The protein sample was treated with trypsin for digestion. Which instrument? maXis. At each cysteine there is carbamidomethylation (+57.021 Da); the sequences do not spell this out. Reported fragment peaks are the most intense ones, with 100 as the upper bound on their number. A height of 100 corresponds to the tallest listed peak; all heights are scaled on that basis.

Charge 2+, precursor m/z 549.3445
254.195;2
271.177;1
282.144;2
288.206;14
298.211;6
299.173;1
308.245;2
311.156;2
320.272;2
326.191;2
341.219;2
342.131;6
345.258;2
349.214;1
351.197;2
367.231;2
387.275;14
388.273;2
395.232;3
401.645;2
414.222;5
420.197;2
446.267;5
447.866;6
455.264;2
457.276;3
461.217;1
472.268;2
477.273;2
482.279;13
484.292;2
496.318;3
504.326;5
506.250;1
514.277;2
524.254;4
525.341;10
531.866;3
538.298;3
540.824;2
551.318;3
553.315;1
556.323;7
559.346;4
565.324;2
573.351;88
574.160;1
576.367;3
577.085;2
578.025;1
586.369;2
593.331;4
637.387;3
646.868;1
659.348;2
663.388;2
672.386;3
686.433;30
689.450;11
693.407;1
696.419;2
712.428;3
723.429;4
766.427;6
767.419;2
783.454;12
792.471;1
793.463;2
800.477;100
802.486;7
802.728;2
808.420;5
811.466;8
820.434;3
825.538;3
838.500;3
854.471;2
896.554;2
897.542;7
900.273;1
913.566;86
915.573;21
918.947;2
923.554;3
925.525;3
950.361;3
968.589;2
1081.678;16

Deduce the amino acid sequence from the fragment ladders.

The neutral mass calculated from the precursor m/z 549.3445 and charge 2+ is 1096.674 Da.

Beginning at water plus a proton (19.018), read the y ions from the C-terminus:
y2 288.206: +269.188 = a gap that fits L/I + R (order open)
y3 387.275: +99.069 = V
y4 573.351: +186.076 = W
y5 686.433: +113.082 = L/I
y6 800.477: +114.044 = N
y7 913.566: +113.089 = L/I
The whole peptide (MH+) lies 184.12 above the last y ion, matching a gap that fits A + L/I (order open)

With a proton (1.007) as the starting point, the b ladder from the N-terminus reads:
b ion 298.211: +297.204 = an open gap
b ion 525.341: +227.130 = a gap that fits A + R, or L/I + N, or Q + V (order open)
b ion 923.554: +398.213 = an open gap
Delta (MH+ - H2O - last b): 156.12 = R

Across the two ladders, b 923.554 to the complement of y 288.206: 113.07 = L/I

Putting the steps together: [184.12]LNLWVLR. This is not a full sequence. L is written for L/I.

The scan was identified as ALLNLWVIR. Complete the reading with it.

184.12 = AL (calculated 184.121)
The whole peptide comes to 1096.676 Da, against 1096.674 measured.

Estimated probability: 99%
Interpreted peaks:
| m/z | ion |
|---|---|
| 271.177 | y(2)-NH3+ |
| 288.206 | y(2)+ |
| 298.211 | b(3)+ |
| 341.219 | int(LLN) |
| 387.275 | y(3)+ |
| 395.232 | b(4)-NH3+ |
| 457.276 | y(7)++ |
| 525.341 | b(5)+ |
| 540.824 | p-NH3++ |
| 556.323 | y(4)-NH3+ |
| 573.351 | y(4)+ |
| 686.433 | y(5)+ |
| 693.407 | b(6)-H2O+ |
| 783.454 | y(6)-NH3+ |
| 792.471 | b(7)-H2O+ |
| 793.463 | b(7)-NH3+ |
| 800.477 | y(6)+ |
| 913.566 | y(7)+ |
| 923.554 | b(8)+ |